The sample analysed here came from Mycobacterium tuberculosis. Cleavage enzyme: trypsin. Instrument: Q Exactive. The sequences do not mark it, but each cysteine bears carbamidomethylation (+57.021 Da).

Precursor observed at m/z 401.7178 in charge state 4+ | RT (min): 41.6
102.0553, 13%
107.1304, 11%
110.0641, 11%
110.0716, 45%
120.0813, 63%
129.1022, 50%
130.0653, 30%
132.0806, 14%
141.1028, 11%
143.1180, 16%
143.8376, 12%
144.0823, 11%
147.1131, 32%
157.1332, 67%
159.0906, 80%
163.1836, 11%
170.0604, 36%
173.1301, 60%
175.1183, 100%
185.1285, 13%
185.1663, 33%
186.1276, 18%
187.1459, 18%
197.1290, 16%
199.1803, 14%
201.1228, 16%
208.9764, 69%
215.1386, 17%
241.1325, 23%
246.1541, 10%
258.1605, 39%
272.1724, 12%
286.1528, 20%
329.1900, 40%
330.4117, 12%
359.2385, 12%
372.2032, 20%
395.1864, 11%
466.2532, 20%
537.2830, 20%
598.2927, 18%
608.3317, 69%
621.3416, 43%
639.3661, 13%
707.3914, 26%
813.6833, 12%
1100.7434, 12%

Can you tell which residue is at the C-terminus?
Arginine (R).

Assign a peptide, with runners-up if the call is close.
- GKWPEIWVAAHGPR (very high)

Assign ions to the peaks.
102.0553 immonium E, 110.0716 immonium H, 159.0906 immonium W, 175.1183 y1, 272.1724 y2, 329.1900 y3, 372.2032 b3, 466.2532 y4, 537.2830 y5, 598.2927 b5, 608.3317 y6, 707.3914 y7

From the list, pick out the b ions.
b3 and b5.

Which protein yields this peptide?
Phthiodiolone/phenolphthiodiolone dimycocerosates ketoreductase (Rv2951c, P9WIB7), residues 186 to 199.

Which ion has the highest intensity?
m/z 175.1183 is labelled y1, which refers to the last residue (R), charge 1+.

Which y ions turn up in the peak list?
y1, y2, y3, y4, y5, y6 and y7.